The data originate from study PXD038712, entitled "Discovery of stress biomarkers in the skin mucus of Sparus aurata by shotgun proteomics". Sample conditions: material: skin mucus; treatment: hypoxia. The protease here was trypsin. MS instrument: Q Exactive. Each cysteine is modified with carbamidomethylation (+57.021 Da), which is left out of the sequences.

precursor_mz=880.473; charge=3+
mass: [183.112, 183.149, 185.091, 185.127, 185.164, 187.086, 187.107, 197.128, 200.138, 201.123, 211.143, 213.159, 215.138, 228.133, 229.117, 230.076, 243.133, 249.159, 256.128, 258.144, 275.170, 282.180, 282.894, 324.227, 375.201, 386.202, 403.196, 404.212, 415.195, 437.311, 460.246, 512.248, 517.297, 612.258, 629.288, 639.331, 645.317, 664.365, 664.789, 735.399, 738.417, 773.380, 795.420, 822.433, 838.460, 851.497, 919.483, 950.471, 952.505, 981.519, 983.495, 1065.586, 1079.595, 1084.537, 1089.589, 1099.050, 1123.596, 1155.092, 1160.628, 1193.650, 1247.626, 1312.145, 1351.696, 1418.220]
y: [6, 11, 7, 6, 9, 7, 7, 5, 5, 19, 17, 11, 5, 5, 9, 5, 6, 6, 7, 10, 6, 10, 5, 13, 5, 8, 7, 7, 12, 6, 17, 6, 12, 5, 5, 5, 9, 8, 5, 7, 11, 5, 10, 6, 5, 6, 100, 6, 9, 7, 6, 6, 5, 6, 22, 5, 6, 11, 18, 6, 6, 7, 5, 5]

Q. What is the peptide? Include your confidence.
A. DLWPLLLSAQDNIAGIPSAFLEQK
Probability correct: 99%

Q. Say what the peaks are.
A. 919.48 y8; 1089.59 y10; 201.12 a2; 1160.63 y11; 460.25 y8++; 211.14 int. PL; 324.23 int. PLL; 517.30 y4; 415.20 b3; 738.42 b6; 183.15 int. PL-CO; 258.14 y2-NH3; 229.12 b2; 645.32 int. PSAFLE; 664.37 y5; 386.20 y3-H2O; 735.40 y6; 256.13 int. PSA; 404.21 y3; 185.09 int. PS; 403.20 int. PSAF; 437.31 int. PLLL; 512.25 b4; 822.43 y7; 185.13 int. IA; 243.13 int. LE; 851.50 b7; 275.17 y2; 230.08 int. DN; 200.14 int. NI-CO; 228.13 int. NI; 215.14 int. LE-CO